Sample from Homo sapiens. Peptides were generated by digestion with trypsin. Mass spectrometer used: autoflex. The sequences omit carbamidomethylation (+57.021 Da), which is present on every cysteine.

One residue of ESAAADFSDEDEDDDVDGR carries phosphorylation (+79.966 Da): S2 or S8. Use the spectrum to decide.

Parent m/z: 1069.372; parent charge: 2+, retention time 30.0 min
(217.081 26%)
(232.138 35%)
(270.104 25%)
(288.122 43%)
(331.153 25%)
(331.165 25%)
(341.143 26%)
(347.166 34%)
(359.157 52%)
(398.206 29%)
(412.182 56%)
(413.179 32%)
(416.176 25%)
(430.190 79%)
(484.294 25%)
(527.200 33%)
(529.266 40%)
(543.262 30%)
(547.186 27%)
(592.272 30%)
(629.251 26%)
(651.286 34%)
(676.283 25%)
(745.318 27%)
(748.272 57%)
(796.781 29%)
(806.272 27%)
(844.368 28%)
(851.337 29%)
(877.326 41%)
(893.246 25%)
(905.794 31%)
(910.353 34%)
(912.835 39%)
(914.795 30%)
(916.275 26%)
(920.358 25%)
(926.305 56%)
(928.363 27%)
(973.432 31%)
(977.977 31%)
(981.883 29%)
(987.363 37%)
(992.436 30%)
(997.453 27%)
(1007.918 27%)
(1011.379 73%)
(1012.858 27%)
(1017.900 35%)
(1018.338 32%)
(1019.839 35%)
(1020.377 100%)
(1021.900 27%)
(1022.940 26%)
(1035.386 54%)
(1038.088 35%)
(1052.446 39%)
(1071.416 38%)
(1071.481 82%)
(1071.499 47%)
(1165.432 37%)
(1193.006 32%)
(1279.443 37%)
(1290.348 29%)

So it is S8: ESAAADFS(ph)DEDEDDDVDGR. It is S8, and not S2, that fits b3 at 288.122, b4 at 359.157 and b5 at 430.190.

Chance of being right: 99%
Peaks accounted for:
- 1020.377: precursor-98^2
- 430.190: b5
- 748.272: y13-98^2
- 412.182: b5-18
- 1035.386: y9
- 359.157: b4
- 288.122: b3
- 1279.443: y11
- 232.138: y2
- 347.166: y3
- 527.200: b6-18
- 543.262: y5-18
- 217.081: b2
- 341.143: b4-18
- 676.283: y6
- 920.358: y8
- 270.104: b3-18